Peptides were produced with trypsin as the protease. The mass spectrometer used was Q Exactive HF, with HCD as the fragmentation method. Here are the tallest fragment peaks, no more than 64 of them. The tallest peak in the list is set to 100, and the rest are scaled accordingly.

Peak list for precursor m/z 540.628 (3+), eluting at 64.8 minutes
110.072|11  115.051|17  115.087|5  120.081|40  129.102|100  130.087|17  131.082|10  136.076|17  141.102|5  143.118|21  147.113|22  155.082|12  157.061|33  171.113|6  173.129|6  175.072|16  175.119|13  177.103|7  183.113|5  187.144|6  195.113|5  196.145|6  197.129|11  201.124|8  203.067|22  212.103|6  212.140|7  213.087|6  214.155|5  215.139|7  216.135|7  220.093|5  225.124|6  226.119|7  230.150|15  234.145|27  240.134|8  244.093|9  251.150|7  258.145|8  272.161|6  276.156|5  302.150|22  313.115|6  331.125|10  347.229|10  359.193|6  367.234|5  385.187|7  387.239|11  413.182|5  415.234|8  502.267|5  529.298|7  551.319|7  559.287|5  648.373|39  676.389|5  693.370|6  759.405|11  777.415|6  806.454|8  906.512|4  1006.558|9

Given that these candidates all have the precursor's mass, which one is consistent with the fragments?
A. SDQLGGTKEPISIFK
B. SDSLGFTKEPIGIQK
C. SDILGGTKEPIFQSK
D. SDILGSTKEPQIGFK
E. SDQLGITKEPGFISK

Candidate E. Ion types: b and y; matched: 3 for A, 2 for B, 3 for C, 2 for D and 9 for E.

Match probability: 0.99
Matched peaks:
ion	m/z
imm(F)	120.081
y(1)-H2O+	129.102
y(1)-NH3+	130.087
y(1)+	147.113
a(2)+	175.072
b(2)+	203.067
y(2)-H2O+	216.135
y(2)+	234.145
internal-GIT	272.161
internal-PGF	302.150
b(3)-H2O+	313.115
b(3)+	331.125
y(3)+	347.229
internal-TKE	359.193
internal-PGFI	415.234
internal-PGFIS	502.267
y(5)+	551.319
y(6)+	648.373
y(7)-H2O+	759.405
y(7)+	777.415
y(9)+	1006.558